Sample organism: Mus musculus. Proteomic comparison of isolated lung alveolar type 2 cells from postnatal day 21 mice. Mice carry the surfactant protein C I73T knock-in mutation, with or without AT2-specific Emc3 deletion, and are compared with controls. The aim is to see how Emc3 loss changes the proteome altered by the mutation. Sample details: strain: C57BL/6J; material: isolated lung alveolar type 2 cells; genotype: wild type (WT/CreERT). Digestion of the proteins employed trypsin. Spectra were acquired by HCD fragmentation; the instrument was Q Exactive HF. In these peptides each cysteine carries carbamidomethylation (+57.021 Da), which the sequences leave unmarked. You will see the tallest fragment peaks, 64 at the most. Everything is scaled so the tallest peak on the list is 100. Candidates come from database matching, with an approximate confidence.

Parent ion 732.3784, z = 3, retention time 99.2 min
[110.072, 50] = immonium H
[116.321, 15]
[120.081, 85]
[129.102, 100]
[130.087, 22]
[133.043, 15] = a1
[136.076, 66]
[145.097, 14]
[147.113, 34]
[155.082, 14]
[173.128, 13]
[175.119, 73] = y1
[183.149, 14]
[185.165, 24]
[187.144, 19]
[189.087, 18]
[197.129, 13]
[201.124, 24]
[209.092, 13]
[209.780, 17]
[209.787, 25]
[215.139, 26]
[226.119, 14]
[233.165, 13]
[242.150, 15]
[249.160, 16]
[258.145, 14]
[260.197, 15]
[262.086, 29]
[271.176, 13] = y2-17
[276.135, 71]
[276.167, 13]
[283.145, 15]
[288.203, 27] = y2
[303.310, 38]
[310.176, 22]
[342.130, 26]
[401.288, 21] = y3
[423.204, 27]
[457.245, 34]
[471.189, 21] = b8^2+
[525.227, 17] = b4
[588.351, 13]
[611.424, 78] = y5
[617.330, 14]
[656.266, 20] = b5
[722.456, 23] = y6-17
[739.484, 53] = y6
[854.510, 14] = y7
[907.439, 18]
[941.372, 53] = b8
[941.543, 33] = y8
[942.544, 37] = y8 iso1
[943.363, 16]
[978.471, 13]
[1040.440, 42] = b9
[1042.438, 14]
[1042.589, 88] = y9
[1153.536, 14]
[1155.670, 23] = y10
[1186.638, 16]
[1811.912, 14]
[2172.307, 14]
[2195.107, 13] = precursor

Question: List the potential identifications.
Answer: CNLHMNGNVITSDQPILLR
Est. probability: 0.99
Next best: none